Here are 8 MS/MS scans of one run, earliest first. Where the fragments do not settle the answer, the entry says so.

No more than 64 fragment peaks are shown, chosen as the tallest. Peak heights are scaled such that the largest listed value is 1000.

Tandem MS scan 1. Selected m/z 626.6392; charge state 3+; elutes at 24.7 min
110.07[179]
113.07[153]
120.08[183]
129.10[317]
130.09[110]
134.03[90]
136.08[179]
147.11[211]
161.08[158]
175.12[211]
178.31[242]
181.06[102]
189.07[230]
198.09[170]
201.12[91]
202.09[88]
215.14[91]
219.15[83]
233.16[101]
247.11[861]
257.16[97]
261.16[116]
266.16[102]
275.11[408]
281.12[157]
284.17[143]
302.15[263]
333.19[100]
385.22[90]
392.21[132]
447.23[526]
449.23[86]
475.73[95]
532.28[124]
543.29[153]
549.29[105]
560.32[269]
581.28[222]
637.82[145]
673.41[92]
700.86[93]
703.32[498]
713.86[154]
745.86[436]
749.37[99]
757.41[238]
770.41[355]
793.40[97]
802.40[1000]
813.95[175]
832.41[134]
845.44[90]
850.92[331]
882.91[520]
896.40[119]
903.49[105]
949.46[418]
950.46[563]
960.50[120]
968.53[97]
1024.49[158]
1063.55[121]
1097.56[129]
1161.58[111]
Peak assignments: 147.11 -> y1 +K, 392.21 -> y4 +SGT, 749.37 -> y7 +EEV, 896.40 -> y8 +M[+15.9949], 1024.49 -> y9 +K, 581.28 -> y10²⁺ +H, 637.82 -> y11²⁺ +I, 745.86 -> y13²⁺ +SE, 802.40 -> y14²⁺ +L, 129.10 -> y1-H2O, 130.09 -> y1-NH3, 302.15 -> y6-NH3²⁺, 832.41 -> y8-CH4SO, 960.50 -> y9-CH4SO, 1097.56 -> y10-CH4SO, 713.86 -> y13-CH4SO²⁺, 770.41 -> y14-CH4SO²⁺, 793.40 -> y14-H2O²⁺, 110.07 -> imm. H
Best match: LC[+57.0215]LSEIHKM[+15.9949]EEVSGTK via the M+1 peak (confidence 0.90)
PTMs: carbamidomethylation on C2 and oxidation on M9 | Formula: C78H133N21O28S2 | Monoisotopic mass: 1875.9070 Da | Source protein: Insulin receptor (INSR, P06213) | Organism: Homo sapiens

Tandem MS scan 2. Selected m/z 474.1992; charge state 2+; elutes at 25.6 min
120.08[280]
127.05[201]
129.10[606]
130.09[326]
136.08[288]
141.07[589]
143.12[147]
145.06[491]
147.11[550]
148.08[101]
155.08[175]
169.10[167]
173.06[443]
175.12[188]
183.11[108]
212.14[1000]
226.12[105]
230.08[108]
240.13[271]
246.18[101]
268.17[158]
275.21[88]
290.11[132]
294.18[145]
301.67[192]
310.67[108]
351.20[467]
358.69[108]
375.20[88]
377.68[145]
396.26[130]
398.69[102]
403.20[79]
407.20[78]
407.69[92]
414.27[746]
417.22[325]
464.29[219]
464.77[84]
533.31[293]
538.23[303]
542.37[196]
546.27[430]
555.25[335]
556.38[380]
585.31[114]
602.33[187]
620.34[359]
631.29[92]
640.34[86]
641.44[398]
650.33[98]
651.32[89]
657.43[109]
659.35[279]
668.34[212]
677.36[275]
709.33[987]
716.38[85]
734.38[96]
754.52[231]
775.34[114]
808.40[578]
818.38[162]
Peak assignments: 147.11 -> y1 +K, 294.18 -> y2 +F, 351.20 -> y3 +G, 464.29 -> y4 +L, 631.29 -> y5 +S[+79.9663], 775.34 -> y7 +GS, 173.06 -> b2 +DG, 230.08 -> b3 +G, 129.10 -> y1-H2O, 130.09 -> y1-NH3, 533.31 -> y5-H3PO4, 620.34 -> y6-H3PO4, 310.67 -> y6-H3PO4²⁺, 677.36 -> y7-H3PO4, 734.38 -> y8-H3PO4, 145.06 -> a2, 120.08 -> imm. F
Best match: DGGSS[+79.9663]LGFK (confidence 0.98)
PTMs: phosphorylation on S5 | Formula: C37H59N10O17P | Monoisotopic mass: 946.3797 Da | Source protein: Insulin receptor (INSR, P06213) | Organism: Homo sapiens

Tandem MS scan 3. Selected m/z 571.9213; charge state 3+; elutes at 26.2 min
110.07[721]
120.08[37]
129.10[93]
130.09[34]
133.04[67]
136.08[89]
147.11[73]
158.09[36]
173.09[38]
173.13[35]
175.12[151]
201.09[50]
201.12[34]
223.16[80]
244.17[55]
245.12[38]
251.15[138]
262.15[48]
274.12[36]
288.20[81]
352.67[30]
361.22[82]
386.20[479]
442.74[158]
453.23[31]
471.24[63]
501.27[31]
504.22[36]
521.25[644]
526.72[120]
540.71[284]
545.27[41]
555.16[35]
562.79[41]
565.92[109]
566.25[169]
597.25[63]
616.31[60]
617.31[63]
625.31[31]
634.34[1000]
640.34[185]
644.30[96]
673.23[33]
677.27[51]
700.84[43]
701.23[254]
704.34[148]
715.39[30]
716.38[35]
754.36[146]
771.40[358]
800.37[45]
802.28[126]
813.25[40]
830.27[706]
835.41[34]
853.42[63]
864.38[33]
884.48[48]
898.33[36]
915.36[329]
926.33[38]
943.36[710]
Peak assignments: 175.12 -> y1 +R, 262.15 -> y2 +S, 361.22 -> y3 +V, 521.25 -> y4 +C[+57.0215], 634.34 -> y5 +L, 771.40 -> y6 +H, 386.20 -> y6²⁺, 884.48 -> y7 +L, 442.74 -> y7²⁺, 701.23 -> b5, 830.27 -> b6 +E, 943.36 -> b7 +L, 540.71 -> b8²⁺ +H, 597.25 -> b9²⁺ +L, 677.27 -> b10²⁺ +C[+57.0215], 158.09 -> y1-NH3, 245.12 -> y2-NH3, 504.22 -> y4-NH3, 617.31 -> y5-NH3, 555.16 -> b4-NH3, 813.25 -> b6-NH3, 926.33 -> b7-NH3, 673.23 -> a5, 802.28 -> a6, 915.36 -> a7, 565.92 -> precursor-H2O³⁺, 566.25 -> precursor-NH3³⁺, 223.16 -> internal LH-CO, 251.15 -> internal LH, 274.12 -> internal LC[+57.0215], 110.07 -> imm. H, 133.04 -> imm. C(cam), 136.08 -> imm. Y
Best match: RY[+79.9663]GDEELHLC[+57.0215]VSR (confidence 0.99)
PTMs: phosphorylation on Y2 and carbamidomethylation on C10 | Formula: C68H109N22O26PS | Monoisotopic mass: 1712.7342 Da | Source protein: Insulin receptor (INSR, P06213) | Organism: Homo sapiens

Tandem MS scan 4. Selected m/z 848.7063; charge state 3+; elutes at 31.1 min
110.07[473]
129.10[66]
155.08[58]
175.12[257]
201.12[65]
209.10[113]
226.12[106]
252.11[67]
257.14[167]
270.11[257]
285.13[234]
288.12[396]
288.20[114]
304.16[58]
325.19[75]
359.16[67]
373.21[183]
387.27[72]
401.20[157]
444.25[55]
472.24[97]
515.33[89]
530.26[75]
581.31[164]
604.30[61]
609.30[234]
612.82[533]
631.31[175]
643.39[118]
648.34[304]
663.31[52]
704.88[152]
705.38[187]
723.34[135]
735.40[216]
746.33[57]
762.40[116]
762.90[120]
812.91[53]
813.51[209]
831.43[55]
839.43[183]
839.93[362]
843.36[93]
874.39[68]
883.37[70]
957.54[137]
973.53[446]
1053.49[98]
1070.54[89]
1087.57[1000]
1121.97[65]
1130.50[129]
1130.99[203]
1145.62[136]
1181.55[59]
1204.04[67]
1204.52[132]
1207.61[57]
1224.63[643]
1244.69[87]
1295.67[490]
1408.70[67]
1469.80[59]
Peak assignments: 175.12 -> y1 +R, 304.16 -> y2 +E, 530.26 -> y4 +PE, 631.31 -> y5 +T, 746.33 -> y6 +D, 874.39 -> y7 +Q, 1204.04 -> y19²⁺, 285.13 -> b2 +HF, 663.31 -> b10²⁺, 1121.97 -> y18-NH3²⁺, 257.14 -> a2, 110.07 -> imm. H
Best match: HFTGY[+79.9663]RIELQAC[+57.0215]NQDTPEER (confidence 0.85)
PTMs: phosphorylation on Y5 and carbamidomethylation on C12 | Formula: C104H159N32O39PS | Monoisotopic mass: 2543.0901 Da | Source protein: Insulin receptor (INSR, P06213) | Organism: Homo sapiens

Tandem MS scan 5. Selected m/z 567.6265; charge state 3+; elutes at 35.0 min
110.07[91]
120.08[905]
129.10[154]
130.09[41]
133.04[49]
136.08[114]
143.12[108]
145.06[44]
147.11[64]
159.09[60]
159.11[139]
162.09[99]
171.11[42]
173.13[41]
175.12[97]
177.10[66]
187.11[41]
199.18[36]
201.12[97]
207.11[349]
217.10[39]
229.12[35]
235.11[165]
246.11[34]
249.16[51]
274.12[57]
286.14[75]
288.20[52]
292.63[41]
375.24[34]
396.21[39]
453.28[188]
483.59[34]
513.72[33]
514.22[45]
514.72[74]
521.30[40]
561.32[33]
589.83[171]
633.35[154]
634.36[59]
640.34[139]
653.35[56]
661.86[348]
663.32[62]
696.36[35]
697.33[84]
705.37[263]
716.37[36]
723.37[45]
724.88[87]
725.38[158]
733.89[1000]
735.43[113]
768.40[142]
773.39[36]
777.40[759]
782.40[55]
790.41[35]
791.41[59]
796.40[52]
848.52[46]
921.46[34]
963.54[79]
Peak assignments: 175.12 -> y1 +R, 375.24 -> y3 +IS, 633.35 -> y11²⁺, 661.86 -> y12²⁺ +G, 705.37 -> y13²⁺ +S, 733.89 -> y14²⁺ +G, 777.40 -> y15²⁺ +S, 235.11 -> b2 +FS, 653.35 -> y12-NH3²⁺, 696.36 -> y13-H2O²⁺, 724.88 -> y14-H2O²⁺, 725.38 -> y14-NH3²⁺, 768.40 -> y15-H2O²⁺, 217.10 -> b2-H2O, 274.12 -> b3-H2O, 207.11 -> a2, 145.06 -> internal SG, 173.13 -> internal IS-CO, 201.12 -> internal IS, 120.08 -> imm. F
Best match: FSGSGAGTD[+57.0215]FTLKISR (confidence 0.20); or FSGSGAGTDFTLK[+57.0215]ISR (confidence 0.20)

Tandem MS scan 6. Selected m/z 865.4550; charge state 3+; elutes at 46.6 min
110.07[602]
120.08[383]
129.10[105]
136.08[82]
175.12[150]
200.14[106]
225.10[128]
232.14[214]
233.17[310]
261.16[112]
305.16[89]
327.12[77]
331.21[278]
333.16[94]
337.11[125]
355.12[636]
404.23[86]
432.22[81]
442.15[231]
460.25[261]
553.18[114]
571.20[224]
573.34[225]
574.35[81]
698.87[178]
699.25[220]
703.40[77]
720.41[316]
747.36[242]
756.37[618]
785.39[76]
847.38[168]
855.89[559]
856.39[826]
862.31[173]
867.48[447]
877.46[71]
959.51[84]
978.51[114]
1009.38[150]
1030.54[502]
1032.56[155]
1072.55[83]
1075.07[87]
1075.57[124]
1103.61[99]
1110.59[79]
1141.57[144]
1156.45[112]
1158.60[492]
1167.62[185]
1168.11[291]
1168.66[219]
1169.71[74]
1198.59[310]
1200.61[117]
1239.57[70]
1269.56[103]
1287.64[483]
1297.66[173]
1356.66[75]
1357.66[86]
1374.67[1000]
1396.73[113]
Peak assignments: 574.35 -> y5, 703.40 -> y6 +E, 1075.07 -> y20²⁺, 1110.59 -> y21²⁺ +A, 1167.62 -> y22²⁺ +N, 261.16 -> b2 +FL, 129.10 -> y1-H2O, 959.51 -> y18-NH3²⁺, 1158.60 -> y22-H2O²⁺, 233.17 -> a2, 110.07 -> imm. H, 120.08 -> imm. F, 1075.57 -> y20²⁺ isotope
Best match: FLNADVQGIHSEN[+0.9840]GPVLVEELGKK (confidence 0.40)

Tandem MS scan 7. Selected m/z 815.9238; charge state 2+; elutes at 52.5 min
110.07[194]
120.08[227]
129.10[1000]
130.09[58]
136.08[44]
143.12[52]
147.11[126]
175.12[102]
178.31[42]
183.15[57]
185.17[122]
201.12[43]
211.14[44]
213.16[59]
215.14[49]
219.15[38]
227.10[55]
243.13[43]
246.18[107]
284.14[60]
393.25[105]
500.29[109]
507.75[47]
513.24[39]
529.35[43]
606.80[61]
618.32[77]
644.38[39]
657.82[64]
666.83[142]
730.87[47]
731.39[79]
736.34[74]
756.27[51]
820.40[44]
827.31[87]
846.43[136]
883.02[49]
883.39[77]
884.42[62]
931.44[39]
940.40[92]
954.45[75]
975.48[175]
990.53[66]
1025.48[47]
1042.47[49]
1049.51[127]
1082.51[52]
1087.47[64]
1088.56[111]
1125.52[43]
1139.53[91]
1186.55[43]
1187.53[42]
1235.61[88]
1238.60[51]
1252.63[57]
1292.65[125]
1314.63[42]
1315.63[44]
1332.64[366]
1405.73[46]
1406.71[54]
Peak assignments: 147.11 -> y1 +K, 246.18 -> y2 +V, 393.25 -> y3 +F, 820.40 -> y6 +Y[+79.9663]AI, 1049.51 -> y8 +TQ, 1332.64 -> y10 +PW, 666.83 -> y10²⁺, 730.87 -> y11²⁺ +K, 1125.52 -> b9, 1238.60 -> b10 +I, 129.10 -> y1-H2O, 130.09 -> y1-NH3, 931.44 -> y7-NH3, 1314.63 -> y10-H2O, 657.82 -> y10-H2O²⁺, 143.12 -> a2, 120.08 -> imm. F, 136.08 -> imm. Y, 1315.63 -> y10-H2O isotope
Best match: GLKPWTQY[+79.9663]AIFVK (confidence 0.99)
PTMs: phosphorylation on Y8 | Formula: C77H116N17O20P | Monoisotopic mass: 1629.8320 Da | Source protein: Insulin receptor (INSR, P06213) | Organism: Homo sapiens

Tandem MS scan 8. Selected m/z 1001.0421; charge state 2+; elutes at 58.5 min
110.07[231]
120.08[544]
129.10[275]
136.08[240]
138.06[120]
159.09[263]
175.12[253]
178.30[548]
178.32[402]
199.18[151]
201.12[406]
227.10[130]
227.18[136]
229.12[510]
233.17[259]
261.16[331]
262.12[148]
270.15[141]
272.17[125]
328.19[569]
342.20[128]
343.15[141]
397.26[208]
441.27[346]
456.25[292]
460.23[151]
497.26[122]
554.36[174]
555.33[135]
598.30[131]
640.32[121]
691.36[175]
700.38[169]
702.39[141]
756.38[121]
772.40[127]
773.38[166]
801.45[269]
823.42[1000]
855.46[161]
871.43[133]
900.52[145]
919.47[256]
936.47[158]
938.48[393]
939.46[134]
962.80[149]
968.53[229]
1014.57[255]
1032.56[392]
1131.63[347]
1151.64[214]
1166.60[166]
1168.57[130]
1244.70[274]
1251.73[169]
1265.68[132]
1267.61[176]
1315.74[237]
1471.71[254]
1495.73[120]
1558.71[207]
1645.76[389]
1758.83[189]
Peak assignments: 397.26 -> y3 +HLK, 772.40 -> y6 +EM[+15.9949]V, 919.47 -> y7 +F, 1032.56 -> y8 +I, 1131.63 -> y9 +V, 1244.70 -> y10 +L, 1315.74 -> y11 +A, 261.16 -> b2 +LF, 756.38 -> b6, 968.53 -> b8 +LV, 129.10 -> y1-H2O, 233.17 -> a2, 497.26 -> internal M[+15.9949]VHL, 110.07 -> imm. H, 120.08 -> imm. F, 136.08 -> imm. Y
Best match: LFFNYALVIFEM[+15.9949]VHLK via the M+1 peak (confidence 0.99)
PTMs: oxidation on M12 | Formula: C99H146N20O22S | Monoisotopic mass: 1999.0641 Da | Source protein: Insulin receptor (INSR, P06213) | Organism: Homo sapiens

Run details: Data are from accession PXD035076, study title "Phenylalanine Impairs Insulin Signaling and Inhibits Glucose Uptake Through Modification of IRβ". Derived from Homo sapiens. The study asks whether phenylalanine impairs insulin signalling by modifying the insulin receptor. FLAG-tagged insulin receptor was expressed in HepG2 cells grown without or with methyl-phenylalanine, immunoprecipitated and analysed by LC-MS/MS to detect phenylalanylation of lysine 1057/1079 of the receptor beta chain. Sample conditions: strain: HepG2; material: cells; genotype: ectopic expression of FLAG-tagged insulin receptor; extract: anti-FLAG immunoprecipitation of insulin receptor, on-bead trypsin digest. Proteins were subjected to digestion with trypsin. Peptides were fragmented with HCD and the spectra were recorded on Orbitrap Fusion Lumos.